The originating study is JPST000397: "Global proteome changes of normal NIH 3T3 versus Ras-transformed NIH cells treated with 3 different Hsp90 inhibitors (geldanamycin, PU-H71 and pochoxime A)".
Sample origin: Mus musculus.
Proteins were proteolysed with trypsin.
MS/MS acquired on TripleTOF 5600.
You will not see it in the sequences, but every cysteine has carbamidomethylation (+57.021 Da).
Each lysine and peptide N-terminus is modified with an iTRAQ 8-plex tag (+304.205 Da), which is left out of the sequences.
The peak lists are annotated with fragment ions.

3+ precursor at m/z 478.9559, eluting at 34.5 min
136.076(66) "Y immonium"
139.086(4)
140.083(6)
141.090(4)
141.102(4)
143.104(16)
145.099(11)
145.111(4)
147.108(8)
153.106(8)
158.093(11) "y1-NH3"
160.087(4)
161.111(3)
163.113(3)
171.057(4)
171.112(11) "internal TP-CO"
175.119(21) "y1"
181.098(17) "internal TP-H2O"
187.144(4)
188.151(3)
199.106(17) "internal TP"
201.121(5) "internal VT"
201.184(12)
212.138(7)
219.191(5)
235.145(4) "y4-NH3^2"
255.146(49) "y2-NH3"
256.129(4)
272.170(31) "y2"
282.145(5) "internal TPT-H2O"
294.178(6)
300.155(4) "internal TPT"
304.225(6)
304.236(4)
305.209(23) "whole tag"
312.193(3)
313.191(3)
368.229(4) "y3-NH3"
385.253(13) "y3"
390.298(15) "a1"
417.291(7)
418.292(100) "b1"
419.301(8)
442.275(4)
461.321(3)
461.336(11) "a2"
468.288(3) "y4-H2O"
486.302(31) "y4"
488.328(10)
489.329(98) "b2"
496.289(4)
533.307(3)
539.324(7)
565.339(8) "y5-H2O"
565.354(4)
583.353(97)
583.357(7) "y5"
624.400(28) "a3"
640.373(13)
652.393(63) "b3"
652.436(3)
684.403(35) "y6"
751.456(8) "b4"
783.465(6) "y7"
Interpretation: LAYVTPTIPR, 0.99
Calculated monoisotopic mass: 1433.8549 Da; Precursor mass error: -6.3 ppm; Backbone bonds with an ion: 9 of 9; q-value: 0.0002; Organism: Mus musculus; Precursor neutral mass: 1433.846 Da; Order not fixed by the main ion series: none